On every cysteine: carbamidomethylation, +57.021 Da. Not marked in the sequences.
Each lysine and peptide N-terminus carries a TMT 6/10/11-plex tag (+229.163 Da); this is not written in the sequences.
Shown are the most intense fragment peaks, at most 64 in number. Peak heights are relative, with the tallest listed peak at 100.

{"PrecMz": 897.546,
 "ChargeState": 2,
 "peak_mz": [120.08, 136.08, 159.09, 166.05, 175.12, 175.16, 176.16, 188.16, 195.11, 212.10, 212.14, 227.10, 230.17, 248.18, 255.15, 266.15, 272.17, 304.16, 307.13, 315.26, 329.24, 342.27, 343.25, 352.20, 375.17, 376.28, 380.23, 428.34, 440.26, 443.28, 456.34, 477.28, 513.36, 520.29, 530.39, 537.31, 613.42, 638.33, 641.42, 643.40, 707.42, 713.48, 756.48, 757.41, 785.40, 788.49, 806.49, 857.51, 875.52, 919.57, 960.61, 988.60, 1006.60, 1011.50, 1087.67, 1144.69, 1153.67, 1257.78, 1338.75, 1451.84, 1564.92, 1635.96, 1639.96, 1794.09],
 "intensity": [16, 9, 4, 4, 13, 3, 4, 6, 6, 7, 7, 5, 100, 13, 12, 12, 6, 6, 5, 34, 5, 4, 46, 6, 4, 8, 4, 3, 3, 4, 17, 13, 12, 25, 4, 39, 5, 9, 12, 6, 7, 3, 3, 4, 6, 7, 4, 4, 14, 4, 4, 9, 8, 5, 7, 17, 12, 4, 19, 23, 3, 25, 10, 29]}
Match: LLGQFSLVGIPPAPR (prob. 50%) / ILGQFSLVGIPPAPR (prob. 50%)
Leucine and isoleucine cannot be told apart here.
Interpreted peaks, assuming the first: 175.12 (y1) | 272.17 (y2) | 440.26 (y4) | 537.31 (y5) | 707.42 (y7) | 806.49 (y8) | 919.57 (y9) | 1006.60 (y10) | 1153.67 (y11) | 1338.75 (y13) | 1451.84 (y14) | 343.25 (b1) | 456.34 (b2) | 513.36 (b3) | 641.42 (b4) | 788.49 (b5) | 875.52 (b6) | 988.60 (b7) | 1087.67 (b8) | 1144.69 (b9) | 1257.78 (b10) | 255.15 (y2-17) | 520.29 (y5-17) | 857.51 (b6-18) | 315.26 (a1) | 428.34 (a2) | 613.42 (a4) | 960.61 (a7) | 1794.09 (precursor) | 195.11 (internal PP) | 266.15 (internal PPA) | 120.08 (F immonium) | 230.17 (whole tag)

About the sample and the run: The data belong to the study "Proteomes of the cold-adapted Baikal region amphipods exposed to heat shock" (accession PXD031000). Conditions of this sample: organism: Eulimnogammarus cyaneus; material: whole body; mixed conditions: heat shock (24.6 °C, 24 h), control 6 °C before and after exposition, pooled reference. The proteins were cleaved with trypsin. Acquisition instrument: Q Exactive. Fragments with a clear isotope pattern were recalculated as singly charged ions.